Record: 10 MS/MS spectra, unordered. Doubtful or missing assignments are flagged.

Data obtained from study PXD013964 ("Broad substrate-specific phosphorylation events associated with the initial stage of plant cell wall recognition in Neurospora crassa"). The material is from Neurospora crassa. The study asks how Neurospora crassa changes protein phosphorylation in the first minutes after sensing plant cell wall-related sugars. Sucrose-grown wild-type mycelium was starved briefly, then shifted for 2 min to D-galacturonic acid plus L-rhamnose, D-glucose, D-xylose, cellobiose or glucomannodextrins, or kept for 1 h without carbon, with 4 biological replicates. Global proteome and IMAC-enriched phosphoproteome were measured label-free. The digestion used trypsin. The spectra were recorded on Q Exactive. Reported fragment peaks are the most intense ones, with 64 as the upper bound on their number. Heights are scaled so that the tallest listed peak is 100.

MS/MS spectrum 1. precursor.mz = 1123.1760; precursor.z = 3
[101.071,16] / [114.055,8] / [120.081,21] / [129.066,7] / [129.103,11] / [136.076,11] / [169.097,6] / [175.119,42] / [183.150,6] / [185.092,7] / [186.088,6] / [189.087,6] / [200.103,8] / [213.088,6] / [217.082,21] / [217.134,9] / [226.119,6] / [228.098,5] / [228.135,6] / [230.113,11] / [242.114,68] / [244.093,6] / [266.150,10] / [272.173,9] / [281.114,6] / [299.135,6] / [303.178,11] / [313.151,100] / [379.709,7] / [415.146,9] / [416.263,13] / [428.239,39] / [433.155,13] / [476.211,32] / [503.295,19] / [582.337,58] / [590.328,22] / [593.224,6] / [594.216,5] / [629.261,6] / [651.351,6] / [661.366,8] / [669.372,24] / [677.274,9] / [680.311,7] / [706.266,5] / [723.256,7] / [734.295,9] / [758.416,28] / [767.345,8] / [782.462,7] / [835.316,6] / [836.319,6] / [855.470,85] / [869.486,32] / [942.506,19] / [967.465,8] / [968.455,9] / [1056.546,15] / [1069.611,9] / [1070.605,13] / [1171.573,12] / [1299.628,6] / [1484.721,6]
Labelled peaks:
  101.071 immonium Q
  120.081 immonium F
  129.066 int(GA)
  169.097 int(PA)
  175.119 y1
  185.092 int(SP)
  186.088 int(GGA)
  189.087 a2
  200.103 int(AQ)
  213.088 int(DP)
  217.082 b2
  228.135 int(LGG)
  244.093 int(QD)
  266.150 int(PPA)
  299.135 int(NSP)
  303.178 y2
  379.709 y7^2
  415.146 b4-18
  416.263 y3
  428.239 y8^2
  433.155 b4
  503.295 y4
  590.328 y5
  629.261 int(PFGPDD)
  661.366 y6
  677.274 b6
  734.295 b7
  758.416 y7
  855.470 y8
  942.506 y9
  1056.546 y10
  1171.573 y11
  1299.628 y12
  1484.721 y15
Leading candidate: TDTDPFGPDDS(ph)LTGSAILGGAQDNSPPASSLQR 45%; else TDTDPFGPDDSLTGS(ph)AILGGAQDNSPPASSLQR 25%; else TDTDPFGPDDSLT(ph)GSAILGGAQDNSPPASSLQR 20%
The doubt is over which residue is modified.
Protein match: GYF domain-containing protein (NCU09657, Q7S266); Neutral mass: 3366.506 Da

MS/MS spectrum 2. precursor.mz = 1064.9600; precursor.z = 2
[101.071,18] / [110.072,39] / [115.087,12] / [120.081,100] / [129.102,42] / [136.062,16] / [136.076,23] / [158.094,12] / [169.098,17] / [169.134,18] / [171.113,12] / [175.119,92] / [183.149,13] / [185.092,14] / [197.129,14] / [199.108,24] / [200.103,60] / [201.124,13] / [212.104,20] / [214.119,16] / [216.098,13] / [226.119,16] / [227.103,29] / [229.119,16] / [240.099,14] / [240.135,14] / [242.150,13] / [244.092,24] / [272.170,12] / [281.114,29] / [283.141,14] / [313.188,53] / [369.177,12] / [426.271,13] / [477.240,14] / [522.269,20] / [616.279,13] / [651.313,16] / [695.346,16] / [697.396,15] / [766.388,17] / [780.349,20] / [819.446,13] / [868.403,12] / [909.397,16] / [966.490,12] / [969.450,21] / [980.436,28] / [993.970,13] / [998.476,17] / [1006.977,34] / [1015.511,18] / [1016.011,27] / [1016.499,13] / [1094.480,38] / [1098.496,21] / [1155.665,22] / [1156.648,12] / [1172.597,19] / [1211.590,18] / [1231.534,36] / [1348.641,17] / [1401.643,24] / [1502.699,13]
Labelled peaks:
  110.072 immonium H
  120.081 immonium F
  158.094 y1-17
  175.119 y1
  522.269 y4
  616.279 y10^2
  651.313 y5
  780.349 y6
  909.397 y7
  980.436 y8
  1094.480 y9
  1231.534 y10
  1401.643 y12
  1502.699 y13
Leading candidate: ASST(ph)SLTGLHNAEEEAFER 35%; else ASS(ph)TSLTGLHNAEEEAFER 20%; else AS(ph)STSLTGLHNAEEEAFER 20%; else ASSTS(ph)LTGLHNAEEEAFER 20%
The doubt is over which residue is modified.
Protein match: Uncharacterized protein (NCU01487, Q7RXU5); Neutral mass: 2127.905 Da

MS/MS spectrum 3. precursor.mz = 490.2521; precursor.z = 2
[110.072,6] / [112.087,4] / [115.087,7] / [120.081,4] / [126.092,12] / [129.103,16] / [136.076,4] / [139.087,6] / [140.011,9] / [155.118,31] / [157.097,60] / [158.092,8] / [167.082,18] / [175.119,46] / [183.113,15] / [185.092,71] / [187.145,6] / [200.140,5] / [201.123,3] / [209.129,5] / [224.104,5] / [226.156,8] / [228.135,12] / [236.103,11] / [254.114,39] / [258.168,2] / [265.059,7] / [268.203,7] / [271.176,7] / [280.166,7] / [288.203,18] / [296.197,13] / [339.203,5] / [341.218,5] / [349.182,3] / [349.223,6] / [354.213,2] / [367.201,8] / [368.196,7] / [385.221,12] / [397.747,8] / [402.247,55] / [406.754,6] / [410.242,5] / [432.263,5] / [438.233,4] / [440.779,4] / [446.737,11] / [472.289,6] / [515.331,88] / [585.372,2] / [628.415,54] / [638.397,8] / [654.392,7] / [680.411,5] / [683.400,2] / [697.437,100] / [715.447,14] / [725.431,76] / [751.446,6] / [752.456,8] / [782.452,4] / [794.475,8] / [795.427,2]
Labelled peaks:
  112.087 immonium R-17
  157.097 a2
  158.092 y1-17
  167.082 b2-18
  175.119 y1
  185.092 b2
  200.140 int(LN-28)
  228.135 int(LN)
  254.114 b3-98
  258.168 y4^2
  265.059 int(PS(ph))
  271.176 y2-17
  288.203 y2
  341.218 int(LLN)
  349.223 y6-98^2
  367.201 b4-98
  385.221 y3-17
  397.747 y7-98^2
  402.247 y3
  446.737 y7^2
  515.331 y4
  628.415 y5
  697.437 y6-98
Leading candidate: SPS(ph)LLNLR 65%; else S(ph)PSLLNLR 35%
The doubt is over which residue is modified.
Protein match: Uncharacterized protein (NCU01781, Q1K5P8); Neutral mass: 978.490 Da

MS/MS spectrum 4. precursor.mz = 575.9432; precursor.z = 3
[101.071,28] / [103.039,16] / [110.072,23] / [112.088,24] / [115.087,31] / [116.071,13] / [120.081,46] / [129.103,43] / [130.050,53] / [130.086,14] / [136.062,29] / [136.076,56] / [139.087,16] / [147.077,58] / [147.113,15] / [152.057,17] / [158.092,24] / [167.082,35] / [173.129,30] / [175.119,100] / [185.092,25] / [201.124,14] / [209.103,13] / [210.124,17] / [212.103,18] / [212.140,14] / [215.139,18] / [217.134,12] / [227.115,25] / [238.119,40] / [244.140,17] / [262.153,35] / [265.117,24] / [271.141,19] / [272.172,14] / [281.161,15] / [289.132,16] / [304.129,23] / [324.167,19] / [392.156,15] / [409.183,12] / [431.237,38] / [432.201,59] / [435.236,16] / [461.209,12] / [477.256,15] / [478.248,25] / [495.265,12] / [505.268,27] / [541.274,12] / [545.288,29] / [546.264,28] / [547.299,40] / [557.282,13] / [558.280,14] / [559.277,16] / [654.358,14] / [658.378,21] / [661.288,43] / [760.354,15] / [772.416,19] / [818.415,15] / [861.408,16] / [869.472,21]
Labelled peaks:
  112.088 immonium R-17
  158.092 y1-17
  175.119 y1
  271.141 b7-98^2
  431.237 y4
  541.274 b7-98
  546.264 y5
  654.358 b8-98
  661.288 y6
  760.354 y7
  861.408 y8
Leading candidate: KASAGGS(ph)LLTVDDAANR 55%; else KAS(ph)AGGSLLTVDDAANR 40%
The doubt is over which residue is modified.
Protein match: DUF8004 domain-containing protein (NCU10529, V5IQC9); Neutral mass: 1724.808 Da

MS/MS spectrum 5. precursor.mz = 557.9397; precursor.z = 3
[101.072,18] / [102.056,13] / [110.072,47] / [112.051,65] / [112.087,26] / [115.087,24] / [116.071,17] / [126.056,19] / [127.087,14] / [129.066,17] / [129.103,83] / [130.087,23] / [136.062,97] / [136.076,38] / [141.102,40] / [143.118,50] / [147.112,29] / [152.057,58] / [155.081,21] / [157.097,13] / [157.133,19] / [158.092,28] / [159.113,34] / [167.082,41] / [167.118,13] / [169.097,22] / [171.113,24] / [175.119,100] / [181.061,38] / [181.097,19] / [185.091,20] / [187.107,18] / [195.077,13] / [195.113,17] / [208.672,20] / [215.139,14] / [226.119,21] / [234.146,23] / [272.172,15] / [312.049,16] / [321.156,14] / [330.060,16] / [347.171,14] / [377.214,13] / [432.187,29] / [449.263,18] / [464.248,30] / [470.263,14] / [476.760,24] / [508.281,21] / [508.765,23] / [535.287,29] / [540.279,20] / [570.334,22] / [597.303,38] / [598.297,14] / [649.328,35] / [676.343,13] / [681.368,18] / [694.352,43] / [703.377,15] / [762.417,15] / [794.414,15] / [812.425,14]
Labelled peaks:
  112.087 immonium R-17
  158.092 y1-17
  169.097 b2-98
  175.119 y1
  377.214 y3
  464.248 y4
  535.287 y5
  649.328 y6
  703.377 y13^2
  762.417 y7
  812.425 b8-98
Leading candidate: S(ph)VTTRPTSLNASTTR 80%; else SVTTRPTS(ph)LNASTTR 5%; else SVTTRPT(ph)SLNASTTR 5%
The doubt is over which residue is modified.
Protein match: Dynactin, 150 kDa isoform (ro-3, Q01397); Neutral mass: 1670.797 Da

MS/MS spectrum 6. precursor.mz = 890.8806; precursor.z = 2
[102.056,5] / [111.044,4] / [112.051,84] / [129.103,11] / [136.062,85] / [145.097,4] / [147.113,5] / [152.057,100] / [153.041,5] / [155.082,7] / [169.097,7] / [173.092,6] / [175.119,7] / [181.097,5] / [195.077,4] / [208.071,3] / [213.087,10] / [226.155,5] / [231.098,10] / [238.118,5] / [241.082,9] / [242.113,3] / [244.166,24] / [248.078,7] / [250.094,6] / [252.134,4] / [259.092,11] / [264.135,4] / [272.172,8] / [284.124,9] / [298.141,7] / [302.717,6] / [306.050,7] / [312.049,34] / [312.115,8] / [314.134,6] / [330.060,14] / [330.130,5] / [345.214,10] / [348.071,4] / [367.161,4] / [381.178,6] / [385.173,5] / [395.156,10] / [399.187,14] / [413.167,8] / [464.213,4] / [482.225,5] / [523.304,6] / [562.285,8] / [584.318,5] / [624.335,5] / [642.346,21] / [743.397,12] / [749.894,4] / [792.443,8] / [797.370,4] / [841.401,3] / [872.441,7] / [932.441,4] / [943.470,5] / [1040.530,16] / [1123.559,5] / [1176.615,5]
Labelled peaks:
  102.056 a1
  129.103 y1-18
  147.113 y1
  226.155 y2-18
  231.098 a2
  241.082 b2-18
  244.166 y2
  259.092 b2
  298.141 int(PAE)
  312.115 b3-18
  330.130 b3
  345.214 y3
  399.187 int(PAET)
  413.167 b4-18
  562.285 y11-98^2
  624.335 y6-18
  642.346 y6
  743.397 y7
  872.441 y8
  943.470 y9
  1040.530 y10
  1123.559 y11-98
Leading candidate: EEATET(ph)PAETPAETPK 98%
Molecular formula: C71H114N17O34P; Monoisotopic mass: 1779.7452 Da; Precursor mass error: +0.8 ppm; Protein match: Methyltransferase (NCU05301, Q7S8Z9); Neutral mass: 1779.747 Da; Residues whose order the peaks leave open: T4-T6, P11-E13

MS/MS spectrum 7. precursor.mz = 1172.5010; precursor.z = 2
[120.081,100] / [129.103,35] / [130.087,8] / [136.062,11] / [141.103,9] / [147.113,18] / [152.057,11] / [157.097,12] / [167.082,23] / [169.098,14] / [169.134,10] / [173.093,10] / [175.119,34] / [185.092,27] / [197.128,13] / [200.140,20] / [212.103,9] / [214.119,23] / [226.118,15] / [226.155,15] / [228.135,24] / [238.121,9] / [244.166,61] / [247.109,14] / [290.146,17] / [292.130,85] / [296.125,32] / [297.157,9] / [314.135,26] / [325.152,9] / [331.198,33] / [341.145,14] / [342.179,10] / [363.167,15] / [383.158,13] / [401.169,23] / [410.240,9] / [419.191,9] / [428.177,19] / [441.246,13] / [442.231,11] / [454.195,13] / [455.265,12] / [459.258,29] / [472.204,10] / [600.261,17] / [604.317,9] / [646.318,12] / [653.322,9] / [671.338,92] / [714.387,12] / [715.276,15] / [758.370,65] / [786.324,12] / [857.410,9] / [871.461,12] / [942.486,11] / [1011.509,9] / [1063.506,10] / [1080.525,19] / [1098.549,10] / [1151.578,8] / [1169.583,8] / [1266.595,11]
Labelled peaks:
  120.081 immonium F
  129.103 y1-18
  130.087 y1-17
  141.103 int(AP-28)
  147.113 y1
  157.097 int(PS-28)
  167.082 int(PS-18)
  169.098 int(AP)
  185.092 int(PS)
  226.155 y2-18
  244.166 y2
  292.130 b3
  296.125 int(PSE-18)
  314.135 int(PSE)
  331.198 y3
  341.145 int(PDQ)
  363.167 b4
  401.169 int(PSES)
  428.177 int(SPDQ)
  441.246 y4-18
  442.231 y4-17
  459.258 y4
  472.204 int(PSESA)
  600.261 int(PSESAQ)
  653.322 y6-18
  671.338 y6
  758.370 y7
  871.461 y8
  942.486 y9
  1011.509 y10-98
  1098.549 y11-98
  1169.583 y12-98
Leading candidate: SGFAPSESAQDASS(ph)ALSPDQSPK 75%; else SGFAPSESAQDAS(ph)SALSPDQSPK 20%
The doubt is over which residue is modified.
Protein match: Transmembrane protein (NCU03263, Q7SEG5); Neutral mass: 2342.987 Da

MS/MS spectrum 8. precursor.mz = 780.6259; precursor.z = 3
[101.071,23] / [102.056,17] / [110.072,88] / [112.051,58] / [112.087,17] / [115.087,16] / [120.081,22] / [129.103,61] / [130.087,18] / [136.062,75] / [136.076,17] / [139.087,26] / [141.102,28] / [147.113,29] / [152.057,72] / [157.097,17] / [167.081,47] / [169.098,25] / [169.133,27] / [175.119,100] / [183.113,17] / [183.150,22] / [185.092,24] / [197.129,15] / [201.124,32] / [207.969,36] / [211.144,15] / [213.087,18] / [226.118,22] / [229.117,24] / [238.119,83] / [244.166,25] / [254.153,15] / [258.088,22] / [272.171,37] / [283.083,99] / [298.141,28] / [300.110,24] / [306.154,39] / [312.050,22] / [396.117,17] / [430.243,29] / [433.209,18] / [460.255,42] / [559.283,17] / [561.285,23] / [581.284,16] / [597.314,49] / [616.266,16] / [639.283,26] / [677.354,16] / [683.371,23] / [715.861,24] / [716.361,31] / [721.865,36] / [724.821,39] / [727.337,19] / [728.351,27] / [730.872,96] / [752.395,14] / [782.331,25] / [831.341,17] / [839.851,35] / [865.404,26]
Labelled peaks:
  102.056 immonium E
  110.072 immonium H
  112.087 immonium R-17
  175.119 y1
  201.124 a2
  229.117 b2
  298.141 b3-98
  396.117 b3
  433.209 y7^2
  460.255 y4
  597.314 y5
  639.283 y11-98^2
  724.821 y13-98^2
  728.351 y6
  782.331 y14-98^2
  839.851 y15-98^2
  865.404 y7
Leading candidate: LDS(ph)PADDGNS(ph)EVDHMHGVER 99%
Molecular formula: C87H136N28O42P2S; Monoisotopic mass: 2338.8563 Da; Precursor mass error: -0.2 ppm; Protein match: MAGE domain-containing protein (NCU02001, Q7SFN0); Neutral mass: 2338.856 Da; Residues whose order the peaks leave open: L1-D2, P4-D13, G17-E19

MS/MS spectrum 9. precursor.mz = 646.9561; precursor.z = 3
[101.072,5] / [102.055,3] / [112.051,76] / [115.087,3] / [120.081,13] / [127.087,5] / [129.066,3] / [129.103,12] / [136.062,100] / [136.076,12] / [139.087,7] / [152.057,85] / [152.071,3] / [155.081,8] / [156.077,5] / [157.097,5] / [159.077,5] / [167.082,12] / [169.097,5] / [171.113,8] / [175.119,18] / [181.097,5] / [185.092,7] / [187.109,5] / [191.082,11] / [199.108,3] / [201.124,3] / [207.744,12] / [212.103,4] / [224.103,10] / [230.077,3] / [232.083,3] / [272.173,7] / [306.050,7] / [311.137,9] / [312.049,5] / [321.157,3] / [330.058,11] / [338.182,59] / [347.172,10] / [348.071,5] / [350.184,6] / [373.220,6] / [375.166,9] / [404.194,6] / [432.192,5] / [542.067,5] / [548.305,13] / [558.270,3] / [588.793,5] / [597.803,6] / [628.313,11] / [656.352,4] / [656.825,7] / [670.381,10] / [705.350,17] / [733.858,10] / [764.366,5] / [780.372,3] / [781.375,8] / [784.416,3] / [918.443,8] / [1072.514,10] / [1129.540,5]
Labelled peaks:
  101.072 immonium Q
  136.076 immonium Y
  175.119 y1
  181.097 a2
  191.082 b2-18
  212.103 int(GPG)
  321.157 y2-17
  338.182 y2
  375.166 b4-98
  432.192 b5-98
  628.313 y12^2
  656.825 y13^2
  705.350 y14^2
  733.858 y15^2
Leading candidate: (pyro)-QPS(ph)PGPGPGPGSGPRPDYR 90%
Molecular formula: C81H120N25O29P; Monoisotopic mass: 1937.8421 Da; Precursor mass error: +2.2 ppm; Protein match: Chitin synthase regulator 3 (NCU02351, V5IML5); Neutral mass: 1937.846 Da; Residues whose order the peaks leave open: Q1-P4, P8-D17

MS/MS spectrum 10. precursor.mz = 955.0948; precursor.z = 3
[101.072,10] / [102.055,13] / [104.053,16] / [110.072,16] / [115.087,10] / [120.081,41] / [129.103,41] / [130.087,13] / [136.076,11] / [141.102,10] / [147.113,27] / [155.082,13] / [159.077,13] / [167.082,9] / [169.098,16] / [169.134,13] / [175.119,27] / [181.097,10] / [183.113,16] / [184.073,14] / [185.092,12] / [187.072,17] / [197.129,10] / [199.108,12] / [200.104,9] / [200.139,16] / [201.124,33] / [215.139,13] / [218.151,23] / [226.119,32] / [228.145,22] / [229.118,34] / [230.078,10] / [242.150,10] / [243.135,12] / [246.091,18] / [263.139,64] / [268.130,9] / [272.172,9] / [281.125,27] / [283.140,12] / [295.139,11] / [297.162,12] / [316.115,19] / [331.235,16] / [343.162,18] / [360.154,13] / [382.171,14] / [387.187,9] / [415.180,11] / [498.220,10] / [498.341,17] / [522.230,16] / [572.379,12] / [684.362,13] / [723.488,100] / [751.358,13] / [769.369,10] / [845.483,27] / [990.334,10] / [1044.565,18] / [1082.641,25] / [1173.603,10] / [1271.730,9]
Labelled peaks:
  101.072 immonium Q
  102.055 immonium E
  104.053 immonium M
  129.103 y1-18
  130.087 y1-17
  147.113 y1
  200.139 y2-18
  201.124 y2-17
  218.151 y2
  228.145 b2
  297.162 b3-98
  331.235 y3
  343.162 int(IND)
  387.187 int(GTDL)
  572.379 y5
  845.483 y8
  990.334 b9
  1044.565 y10
  1173.603 y11
Leading candidate: RAS(ph)SS(ph)ANGVMNINDLEAQGTDLQIAK 35%; else RAS(ph)S(ph)SANGVMNINDLEAQGTDLQIAK 35%; else RASS(ph)S(ph)ANGVMNINDLEAQGTDLQIAK 20%
The doubt is over which residue is modified.
Protein match: DUF6699 domain-containing protein (NCU05498, Q7S6U1); Neutral mass: 2862.263 Da